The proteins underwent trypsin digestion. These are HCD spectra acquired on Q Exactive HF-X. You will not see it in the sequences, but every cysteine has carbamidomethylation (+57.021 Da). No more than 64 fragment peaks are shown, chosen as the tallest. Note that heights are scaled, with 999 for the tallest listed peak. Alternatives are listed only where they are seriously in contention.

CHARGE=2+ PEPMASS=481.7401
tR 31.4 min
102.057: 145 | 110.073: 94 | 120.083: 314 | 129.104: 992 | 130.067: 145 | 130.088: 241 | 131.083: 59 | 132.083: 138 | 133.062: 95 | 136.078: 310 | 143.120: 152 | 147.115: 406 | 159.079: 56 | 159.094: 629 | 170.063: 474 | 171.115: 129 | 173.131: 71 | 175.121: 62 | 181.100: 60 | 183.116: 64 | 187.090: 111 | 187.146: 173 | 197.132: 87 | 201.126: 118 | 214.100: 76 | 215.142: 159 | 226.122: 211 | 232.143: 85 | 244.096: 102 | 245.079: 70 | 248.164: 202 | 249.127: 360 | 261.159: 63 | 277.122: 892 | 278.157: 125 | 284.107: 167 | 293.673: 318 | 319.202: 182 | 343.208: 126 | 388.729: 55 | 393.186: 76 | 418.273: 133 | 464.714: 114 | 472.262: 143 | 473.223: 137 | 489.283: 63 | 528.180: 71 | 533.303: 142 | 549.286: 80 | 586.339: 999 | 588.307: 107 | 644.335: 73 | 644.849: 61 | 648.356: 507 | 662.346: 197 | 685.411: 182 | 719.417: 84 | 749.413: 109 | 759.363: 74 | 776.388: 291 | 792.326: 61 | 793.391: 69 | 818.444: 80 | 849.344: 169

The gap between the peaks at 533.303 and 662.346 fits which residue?
Gap: 129.043 | Match: glutamate (E) | Residue mass: 129.043

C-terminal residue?
That is lysine (K).

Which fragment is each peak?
{"y1 +K": 147.115, "y2 +T": 248.164, "y3 +A": 319.202, "y4 +V": 418.273, "y5 +D": 533.303, "y6 +E": 662.346, "y7 +N": 776.388, "y1-H2O": 129.104, "y1-NH3": 130.088, "y4-NH3++": 201.126, "y6-H2O": 644.335, "y7-NH3": 759.363, "b2-NH3": 284.107, "b4-NH3": 528.180, "prec-NH3++": 473.223, "imm(E)": 102.057, "imm(W)": 159.094}

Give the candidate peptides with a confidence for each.
WNEDVATK
Reliability: 99%